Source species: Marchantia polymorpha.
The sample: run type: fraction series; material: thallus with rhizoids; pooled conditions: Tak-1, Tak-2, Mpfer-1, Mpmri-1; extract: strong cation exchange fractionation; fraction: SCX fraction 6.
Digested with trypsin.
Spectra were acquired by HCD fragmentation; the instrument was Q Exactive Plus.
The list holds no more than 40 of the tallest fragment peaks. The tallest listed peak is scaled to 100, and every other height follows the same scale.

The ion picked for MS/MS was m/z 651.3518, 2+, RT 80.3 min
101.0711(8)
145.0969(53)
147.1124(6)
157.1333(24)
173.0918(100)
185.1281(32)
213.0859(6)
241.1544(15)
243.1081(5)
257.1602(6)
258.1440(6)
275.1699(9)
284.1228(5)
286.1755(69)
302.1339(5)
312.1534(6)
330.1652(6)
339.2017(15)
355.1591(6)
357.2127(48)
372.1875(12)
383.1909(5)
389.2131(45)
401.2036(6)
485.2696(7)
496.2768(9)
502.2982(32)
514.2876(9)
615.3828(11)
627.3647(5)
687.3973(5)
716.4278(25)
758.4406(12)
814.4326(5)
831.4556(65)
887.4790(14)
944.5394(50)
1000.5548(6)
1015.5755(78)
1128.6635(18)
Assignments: {"y1": 147.1124, "y6": 687.3973, "y7": 758.4406, "y8": 887.4790, "y9": 1000.5548, "b3": 302.1339, "b2-18": 213.0859, "b3-18": 284.1228, "Imm-Q": 101.0711}
Best match: ETALEAELQGLK
Est. probability: 90%
PTMs: none; Chemical formula: C56H96N14O21; Error: +1.2 ppm; Share of listed intensity explained: 8%
Another precursor seems to contribute: TAIAIDTILNQK [z=2] - b2 173.0918, y2 275.1699, b3 286.1755, b4 357.2127, y3 389.2131, y4 502.2982, y5 615.3828, y6 716.4278, y7 831.4556, y8 944.5394, y9 1015.5755, y10 1128.6635